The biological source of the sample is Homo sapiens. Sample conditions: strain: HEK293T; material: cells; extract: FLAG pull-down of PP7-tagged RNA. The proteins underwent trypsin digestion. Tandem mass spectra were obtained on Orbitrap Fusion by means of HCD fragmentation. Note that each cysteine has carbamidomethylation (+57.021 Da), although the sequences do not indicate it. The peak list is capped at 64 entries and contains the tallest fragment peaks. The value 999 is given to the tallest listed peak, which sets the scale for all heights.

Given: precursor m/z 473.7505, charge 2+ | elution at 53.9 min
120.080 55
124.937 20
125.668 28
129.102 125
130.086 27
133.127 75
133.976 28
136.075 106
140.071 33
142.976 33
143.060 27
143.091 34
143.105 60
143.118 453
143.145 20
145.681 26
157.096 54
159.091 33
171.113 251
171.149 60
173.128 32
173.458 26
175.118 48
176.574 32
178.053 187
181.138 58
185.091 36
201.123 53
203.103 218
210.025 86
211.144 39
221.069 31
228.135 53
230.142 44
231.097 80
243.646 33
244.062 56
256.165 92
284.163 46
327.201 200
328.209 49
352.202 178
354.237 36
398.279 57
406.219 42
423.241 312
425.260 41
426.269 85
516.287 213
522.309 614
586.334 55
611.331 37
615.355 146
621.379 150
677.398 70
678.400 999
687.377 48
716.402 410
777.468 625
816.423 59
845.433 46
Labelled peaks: {"716.402": "y6", "203.103": "a2", "516.287": "y4", "615.355": "y5", "231.097": "b2", "181.138": "y1", "120.080": "imm. F", "328.209": "y2"}
Possible sequences:
* TETVTSFR(+6) - 0.99
Calculated mass: 945.4863 Da
Share of listed intensity explained: 17%
Protein's organism: Homo sapiens
Neutral mass: 945.486 Da
Order not fixed by the main ion series: T1-E2, T5-S6